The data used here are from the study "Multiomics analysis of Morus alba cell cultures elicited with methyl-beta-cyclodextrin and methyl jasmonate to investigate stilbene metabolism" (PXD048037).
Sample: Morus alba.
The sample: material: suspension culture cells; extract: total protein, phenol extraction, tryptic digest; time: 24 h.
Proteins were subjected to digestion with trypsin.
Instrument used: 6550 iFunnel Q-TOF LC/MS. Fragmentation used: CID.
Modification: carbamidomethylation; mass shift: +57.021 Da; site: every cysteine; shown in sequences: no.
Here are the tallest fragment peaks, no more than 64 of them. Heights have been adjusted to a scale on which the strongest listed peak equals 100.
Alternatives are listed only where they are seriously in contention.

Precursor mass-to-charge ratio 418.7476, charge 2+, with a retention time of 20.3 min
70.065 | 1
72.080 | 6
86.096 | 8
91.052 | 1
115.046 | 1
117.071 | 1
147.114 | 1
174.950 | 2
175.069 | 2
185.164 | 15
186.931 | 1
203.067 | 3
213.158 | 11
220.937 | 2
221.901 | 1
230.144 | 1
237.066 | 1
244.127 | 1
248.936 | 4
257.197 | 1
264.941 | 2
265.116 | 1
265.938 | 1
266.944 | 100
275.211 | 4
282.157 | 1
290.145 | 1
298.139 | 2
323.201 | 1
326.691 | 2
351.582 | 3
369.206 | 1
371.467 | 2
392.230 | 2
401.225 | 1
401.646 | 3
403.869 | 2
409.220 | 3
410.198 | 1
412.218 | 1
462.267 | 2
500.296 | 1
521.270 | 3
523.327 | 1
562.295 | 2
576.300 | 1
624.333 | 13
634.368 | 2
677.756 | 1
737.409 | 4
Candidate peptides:
1. VISFDKK, fair, 75%
Observed mass: 835.481 Da
Peak assignments: y1 (147.11) | y2 (275.21) | y5 (624.33) | y6 (737.41) | y6(2+) (369.21) | b2 (213.16) | b5 (562.30) | y2-H2O (257.20) | a2 (185.16) | immonium V (72.08) | immonium L/I (86.10)